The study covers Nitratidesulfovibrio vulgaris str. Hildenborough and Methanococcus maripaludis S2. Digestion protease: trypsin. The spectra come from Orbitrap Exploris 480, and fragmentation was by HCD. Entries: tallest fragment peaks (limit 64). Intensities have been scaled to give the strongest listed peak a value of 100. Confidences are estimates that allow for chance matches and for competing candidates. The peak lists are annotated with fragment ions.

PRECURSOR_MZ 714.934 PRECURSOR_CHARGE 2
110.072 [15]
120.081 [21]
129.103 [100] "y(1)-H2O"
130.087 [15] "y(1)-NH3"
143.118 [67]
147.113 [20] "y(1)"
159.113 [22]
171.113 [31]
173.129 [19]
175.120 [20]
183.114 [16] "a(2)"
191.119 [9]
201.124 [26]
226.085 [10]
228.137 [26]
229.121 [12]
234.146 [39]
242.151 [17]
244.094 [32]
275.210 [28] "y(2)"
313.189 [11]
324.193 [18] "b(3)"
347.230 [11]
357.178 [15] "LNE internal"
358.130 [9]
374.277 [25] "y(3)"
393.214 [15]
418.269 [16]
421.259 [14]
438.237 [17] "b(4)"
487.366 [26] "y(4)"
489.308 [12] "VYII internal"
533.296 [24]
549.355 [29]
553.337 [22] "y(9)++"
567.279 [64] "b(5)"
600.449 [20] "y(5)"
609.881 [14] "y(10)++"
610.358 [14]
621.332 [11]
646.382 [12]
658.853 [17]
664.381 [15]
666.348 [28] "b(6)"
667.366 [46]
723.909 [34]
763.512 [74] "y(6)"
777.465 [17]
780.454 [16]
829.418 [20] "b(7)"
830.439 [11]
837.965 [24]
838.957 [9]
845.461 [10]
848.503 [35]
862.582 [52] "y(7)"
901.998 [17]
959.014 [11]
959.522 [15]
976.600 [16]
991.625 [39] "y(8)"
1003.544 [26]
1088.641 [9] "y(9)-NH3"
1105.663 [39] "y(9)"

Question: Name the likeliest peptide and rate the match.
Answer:
  [Gln->pyro-Glu]-QVLNEVYIIVKK (confidence 99%)

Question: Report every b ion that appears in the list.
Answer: b3, b4, b5, b6 and b7.